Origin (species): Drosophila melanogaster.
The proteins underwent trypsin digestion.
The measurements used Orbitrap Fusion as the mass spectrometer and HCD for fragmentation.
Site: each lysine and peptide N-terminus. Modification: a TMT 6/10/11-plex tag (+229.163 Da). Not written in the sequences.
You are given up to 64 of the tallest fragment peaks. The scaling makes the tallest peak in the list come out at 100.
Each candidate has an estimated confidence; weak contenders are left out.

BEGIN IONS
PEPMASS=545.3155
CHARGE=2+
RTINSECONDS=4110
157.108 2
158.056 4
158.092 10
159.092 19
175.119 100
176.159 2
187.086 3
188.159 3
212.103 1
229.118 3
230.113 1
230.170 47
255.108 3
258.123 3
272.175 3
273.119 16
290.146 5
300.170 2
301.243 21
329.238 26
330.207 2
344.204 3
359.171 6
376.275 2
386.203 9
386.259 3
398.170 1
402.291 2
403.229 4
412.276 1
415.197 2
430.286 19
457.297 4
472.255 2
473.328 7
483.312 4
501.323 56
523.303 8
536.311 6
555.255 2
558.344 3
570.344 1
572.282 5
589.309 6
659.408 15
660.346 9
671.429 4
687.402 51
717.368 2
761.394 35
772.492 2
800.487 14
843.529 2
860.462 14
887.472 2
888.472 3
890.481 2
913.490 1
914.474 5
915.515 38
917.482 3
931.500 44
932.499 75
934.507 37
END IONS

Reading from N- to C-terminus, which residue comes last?
R (arginine).

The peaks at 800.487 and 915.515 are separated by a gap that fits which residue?
Peak-to-peak difference 115.028; matches aspartate (D), residue mass 115.027.

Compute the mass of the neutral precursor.
From (m/z − 1.00728) × 2 we get 1088.616 Da.

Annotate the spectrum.
* 175.119 = y_1
* 290.146 = y_2
* 403.229 = y_3
* 589.309 = y_4
* 660.346 = y_5
* 761.394 = y_6
* 329.238 = b_1
* 430.286 = b_2
* 501.323 = b_3
* 687.402 = b_4
* 800.487 = b_5
* 915.515 = b_6
* 157.108 = y_1-H2O
* 158.092 = y_1-NH3
* 273.119 = y_2-NH3
* 386.203 = y_3-NH3
* 572.282 = y_4-NH3
* 412.276 = b_2-H2O
* 483.312 = b_3-H2O
* 301.243 = a_1
* 402.291 = a_2
* 473.328 = a_3
* 659.408 = a_4
* 772.492 = a_5
* 536.311 = p-H2O++
* 229.118 = LD internal
* 258.123 = AW internal
* 272.175 = WL-CO internal
* 300.170 = WL internal
* 359.171 = TAW internal
* 415.197 = WLD internal
* 472.255 = TAWL internal
* 159.092 = immonium W
* 230.170 = tag ion

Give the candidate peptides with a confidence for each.
VTAWLDR, high

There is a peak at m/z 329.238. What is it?
The ion observed at m/z 329.238 is b_1. It represents the first residue (V), charge 1+.

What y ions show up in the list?
y1, y2, y3, y4, y5 and y6.